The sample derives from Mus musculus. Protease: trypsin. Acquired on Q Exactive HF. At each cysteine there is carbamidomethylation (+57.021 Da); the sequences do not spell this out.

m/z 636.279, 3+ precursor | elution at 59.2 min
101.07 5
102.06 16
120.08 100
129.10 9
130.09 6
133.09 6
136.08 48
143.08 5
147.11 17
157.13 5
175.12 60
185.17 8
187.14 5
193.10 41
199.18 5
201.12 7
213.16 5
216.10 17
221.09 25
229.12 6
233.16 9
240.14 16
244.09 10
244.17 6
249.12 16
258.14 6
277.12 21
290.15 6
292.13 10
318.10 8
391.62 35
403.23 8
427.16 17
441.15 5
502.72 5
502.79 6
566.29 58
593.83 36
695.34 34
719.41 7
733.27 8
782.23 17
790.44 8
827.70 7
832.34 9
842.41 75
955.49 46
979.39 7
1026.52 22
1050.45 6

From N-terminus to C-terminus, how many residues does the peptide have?
Number of residues: 15.

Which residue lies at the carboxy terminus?
Arginine [R].

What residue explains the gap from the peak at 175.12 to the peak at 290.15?
Peak-to-peak difference 115.03; matches aspartate (D), residue mass 115.03.

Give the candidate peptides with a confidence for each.
NEDEM(+15.99)M(+15.99)VAIFEYIDR
How sure: 99%

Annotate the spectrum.
imm. F 120.08 | y_6 842.41 | y_1 175.12 | y_4 566.29 | imm. Y 136.08 | y_7 955.49 | y_5 695.34 | y_8 1026.52 | int FE 277.12 | b_6 782.23 | a_2 216.10 | imm. E 102.06 | int FE-CO 249.12 | b_2 244.09 | y_3 403.23 | int ID-CO 201.12 | y_2 290.15 | int ID 229.12

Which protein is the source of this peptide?
5'-3' exoribonuclease 2 (Xrn2, Q9DBR1), residues 73 to 87.

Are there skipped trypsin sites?
Missed cleavages: none.